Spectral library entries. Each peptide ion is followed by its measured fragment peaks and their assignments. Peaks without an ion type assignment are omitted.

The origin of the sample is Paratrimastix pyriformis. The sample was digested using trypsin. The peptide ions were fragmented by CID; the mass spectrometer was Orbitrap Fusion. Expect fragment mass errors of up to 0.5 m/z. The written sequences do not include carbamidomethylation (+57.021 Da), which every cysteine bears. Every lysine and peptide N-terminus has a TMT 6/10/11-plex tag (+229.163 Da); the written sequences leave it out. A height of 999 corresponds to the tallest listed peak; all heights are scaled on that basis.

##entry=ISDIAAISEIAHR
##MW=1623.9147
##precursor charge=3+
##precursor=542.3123
       m/z norm. int.        Ion
================================
    175.26         64        y_1
    312.24        161        y_2
    356.81        149      y_6²⁺
    365.26        217 y_3-H2O or b_5²⁺
    383.24        283        y_3
    384.21         42    y_3 M+1
    400.74        292      b_6²⁺
    413.33        179      y_7²⁺
    448.89        113      y_8²⁺
    457.35        184      b_7²⁺
    484.29         69      y_9²⁺
    491.83        168  b_8-H2O²⁺
    496.27        310        y_4
    497.30         55    y_4 M+1
    500.87        149      b_8²⁺
    527.36         57    b_3-H2O
    536.27        205 precursor-H2O³⁺
    556.29         94  b_9-H2O²⁺
    622.02         52     b_10²⁺
    625.31        274        y_5
    626.26         55    y_5 M+1
    658.36        276        b_4
    659.44         56    b_4 M+1
    712.29        955        y_6
    713.35        147    y_6 M+1
    726.00        224     b_12²⁺
    729.37        401        b_5
    730.37         71    b_5 M+1
    800.66        999        b_6
    825.61        260        y_7
    896.41         75        y_8
    913.65        138        b_7
   1129.70         48        b_9
//
Confidence: 99%

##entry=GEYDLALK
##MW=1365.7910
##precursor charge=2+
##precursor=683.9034
       m/z norm. int.        Ion
================================
    287.24         41        b_1
    376.34        338        y_1
    388.24         80        a_2
    416.23        230        b_2
    489.34        262        y_2
    551.29         43        a_3
    560.38        206        y_3
    579.24         96        b_3
    673.46        975        y_4
    674.89        314 precursor-H2O²⁺
    694.36        999        b_4
    788.46        125        y_5
    807.43        187        b_5
    878.54        330        b_6
    951.62        234        y_6
   1080.60         56        y_7
//
Confidence: 99%